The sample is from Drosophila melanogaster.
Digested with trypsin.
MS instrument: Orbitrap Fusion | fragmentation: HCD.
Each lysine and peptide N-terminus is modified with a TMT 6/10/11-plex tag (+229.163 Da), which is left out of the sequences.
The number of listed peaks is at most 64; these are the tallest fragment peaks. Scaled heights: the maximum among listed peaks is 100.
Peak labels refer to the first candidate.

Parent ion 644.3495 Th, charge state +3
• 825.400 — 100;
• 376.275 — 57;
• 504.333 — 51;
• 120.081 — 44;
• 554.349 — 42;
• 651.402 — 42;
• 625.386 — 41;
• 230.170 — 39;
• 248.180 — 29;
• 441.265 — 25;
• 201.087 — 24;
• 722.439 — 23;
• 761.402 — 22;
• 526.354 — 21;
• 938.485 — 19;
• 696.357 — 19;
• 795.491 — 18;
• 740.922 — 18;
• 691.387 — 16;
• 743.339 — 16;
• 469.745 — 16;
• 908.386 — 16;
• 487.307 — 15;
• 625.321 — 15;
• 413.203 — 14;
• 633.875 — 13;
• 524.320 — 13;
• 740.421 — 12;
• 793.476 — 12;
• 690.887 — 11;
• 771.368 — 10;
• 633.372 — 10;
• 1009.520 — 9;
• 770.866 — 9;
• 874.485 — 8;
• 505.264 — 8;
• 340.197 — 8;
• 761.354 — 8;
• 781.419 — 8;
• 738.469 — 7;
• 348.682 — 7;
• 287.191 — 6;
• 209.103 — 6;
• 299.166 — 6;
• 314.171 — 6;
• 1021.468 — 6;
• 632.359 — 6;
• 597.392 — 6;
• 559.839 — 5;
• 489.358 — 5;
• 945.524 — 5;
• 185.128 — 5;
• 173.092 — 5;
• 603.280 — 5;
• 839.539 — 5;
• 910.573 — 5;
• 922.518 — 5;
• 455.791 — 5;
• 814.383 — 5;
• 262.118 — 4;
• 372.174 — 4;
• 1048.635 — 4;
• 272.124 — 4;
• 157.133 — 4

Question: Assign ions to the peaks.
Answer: y1+ 376.275, y2+ 504.333, y3+ 651.402, y4+ 722.439, y5+ 793.476, y6+ 922.518, b3+ 625.321, b4+ 696.357, b5+ 825.400, b6+ 938.485, b7+ 1009.520, y2-NH3+ 487.307, b4-CH4SO+ 632.359, b5-CH4SO+ 761.402, b6-CH4SO+ 874.485, b7-CH4SO+ 945.524, internal IA-CO 157.133, internal AE-CO 173.092, internal IA 185.128, internal AE 201.087, internal AEA 272.124, internal AEI 314.171, F immonium 120.081, tag ion 230.170

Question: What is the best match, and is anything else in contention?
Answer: M(+15.99)TFAEIAEAAFQK, probability 0.99

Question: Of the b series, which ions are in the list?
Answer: b3, b4, b5, b6 and b7.

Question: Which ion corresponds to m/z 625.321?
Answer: For m/z 625.321, the assignment is b3+: the first 3 residues (MTF), charge 1+.